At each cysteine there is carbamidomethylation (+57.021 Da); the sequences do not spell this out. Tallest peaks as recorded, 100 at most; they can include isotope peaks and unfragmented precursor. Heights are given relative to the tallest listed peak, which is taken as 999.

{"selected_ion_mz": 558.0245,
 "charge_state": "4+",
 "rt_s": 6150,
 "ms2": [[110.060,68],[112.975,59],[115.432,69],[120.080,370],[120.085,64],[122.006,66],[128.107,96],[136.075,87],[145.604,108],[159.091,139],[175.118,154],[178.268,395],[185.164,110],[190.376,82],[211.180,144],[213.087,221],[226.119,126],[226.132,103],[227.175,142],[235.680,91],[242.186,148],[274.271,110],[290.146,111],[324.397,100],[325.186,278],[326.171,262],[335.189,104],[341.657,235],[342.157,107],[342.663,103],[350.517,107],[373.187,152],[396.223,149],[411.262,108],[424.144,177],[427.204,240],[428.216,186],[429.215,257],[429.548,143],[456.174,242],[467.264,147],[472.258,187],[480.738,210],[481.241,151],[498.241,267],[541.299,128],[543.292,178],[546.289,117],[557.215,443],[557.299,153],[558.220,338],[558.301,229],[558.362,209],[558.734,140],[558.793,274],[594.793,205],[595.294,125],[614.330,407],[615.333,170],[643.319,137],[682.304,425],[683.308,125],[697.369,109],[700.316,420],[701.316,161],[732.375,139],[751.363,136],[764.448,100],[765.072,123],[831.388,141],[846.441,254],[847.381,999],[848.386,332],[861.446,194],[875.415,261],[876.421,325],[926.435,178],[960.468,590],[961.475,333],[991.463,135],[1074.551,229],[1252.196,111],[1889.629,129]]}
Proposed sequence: FPQVAATGDGPDIIFW(+15.99)AHDR
Certainty: 90%
Not ruled out: n/a
Chemical formula: C102H145N27O30
Explained intensity: 55%
Bond coverage: 13 of 19
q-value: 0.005
Observed mass: 2228.069 Da
Marked peaks: 175.12 y1 +R, 290.15 y2 +D, 427.20 y3 +H, 498.24 y4 +A, 700.32 y5 +W(+15.99), 847.38 y6 +F, 960.47 y7 +I, 480.74 y7²⁺, 594.79 y9²⁺ +DI, 643.32 y10²⁺ +P, 429.22 y10³⁺, 373.19 b3 +FPQ, 472.26 b4 +V, 543.29 b5 +A, 614.33 b6 +A, 682.30 y5-H2O, 341.66 y5-H2O²⁺, 697.37 b7-H2O, 926.44 b10-H2O, 213.09 PD internal, 226.12 PQ internal, 227.18 II internal, 325.19 PQV internal, 326.17 PDI internal, 396.22 PQVA internal, 467.26 PQVAA internal, 120.08 imm(F), 159.09 imm(W), 342.16 y5-H2O²⁺ iso1, 429.55 y10³⁺ iso1, 481.24 y7²⁺ iso1, 595.29 y9²⁺ iso1, 615.33 b6 iso1, 683.31 y5-H2O iso1, 701.32 y5 iso1, 848.39 y6 iso1, 961.48 y7 iso1

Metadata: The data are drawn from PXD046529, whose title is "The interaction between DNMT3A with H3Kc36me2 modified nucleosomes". The analysed material came from Homo sapiens. Sample details: material: recombinant DNMT3A1 (1-427) in complex with H3Kc36me2 nucleosomes; treatment: EDC/sulfo-NHS cross-linking; extract: gel bands above DNMT3A1 1-427, tryptic digest. The proteins had been digested by trypsin. The instrument in this experiment was Orbitrap Fusion Lumos.